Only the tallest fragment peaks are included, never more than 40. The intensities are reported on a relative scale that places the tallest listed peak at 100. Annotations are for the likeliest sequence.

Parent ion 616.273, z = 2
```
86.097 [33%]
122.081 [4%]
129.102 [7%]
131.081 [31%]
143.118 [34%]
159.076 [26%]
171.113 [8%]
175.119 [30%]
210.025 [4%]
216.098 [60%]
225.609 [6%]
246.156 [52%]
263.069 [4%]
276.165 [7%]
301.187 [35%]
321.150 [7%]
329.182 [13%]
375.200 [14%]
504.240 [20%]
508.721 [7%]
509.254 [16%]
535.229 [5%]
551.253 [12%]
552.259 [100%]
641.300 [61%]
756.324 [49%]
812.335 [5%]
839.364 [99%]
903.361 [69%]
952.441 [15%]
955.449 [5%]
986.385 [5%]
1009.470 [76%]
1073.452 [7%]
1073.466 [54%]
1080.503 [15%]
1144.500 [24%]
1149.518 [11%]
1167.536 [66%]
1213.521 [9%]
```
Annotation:
* 175.119 = y1+
* 246.156 = y2+
* 375.200 = y3+
* 504.240 = y4+
* 641.300 = y5+
* 321.150 = y5++
* 756.324 = y6+
* 903.361 = y7+
* 508.721 = y8++
* 1073.466 = y9+
* 1144.500 = y10+
* 159.076 = b2+
* 216.098 = b3+
* 329.182 = b4+
* 986.385 = b9+
* 839.364 = y7-CH4SO+
* 952.441 = y8-CH4SO+
* 1009.470 = y9-CH4SO+
* 1080.503 = y10-CH4SO+
* 131.081 = a2+
* 301.187 = a4+
* 143.118 = GI-CO internal
* 171.113 = GI internal
* 263.069 = M(ox)D internal
* 86.097 = Imm-L/I
Sequences that fit: {"SAGIM(ox)DHEEAR": 0.99}
Modified residues: oxidation on M5
Calculated monoisotopic mass: 1230.5299 Da
Bond coverage: 10 of 10
Neutral mass: 1230.531 Da
Peptide ends: one end was not made by the enzyme

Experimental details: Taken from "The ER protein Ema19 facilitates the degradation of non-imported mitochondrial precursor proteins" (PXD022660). Species in the dataset: Chlamydomonas reinhardtii and Saccharomyces cerevisiae. The sample: material: cell lysate; medium: full medium with 2% glucose; extract: GFP-Trap co-immunoprecipitation, on-bead tryptic digest. The enzyme used for digestion was trypsin. Analysis was carried out on Q Exactive HF. Peaks come from MaxQuant's processed lists, in which most multiply charged fragments are given as 1+.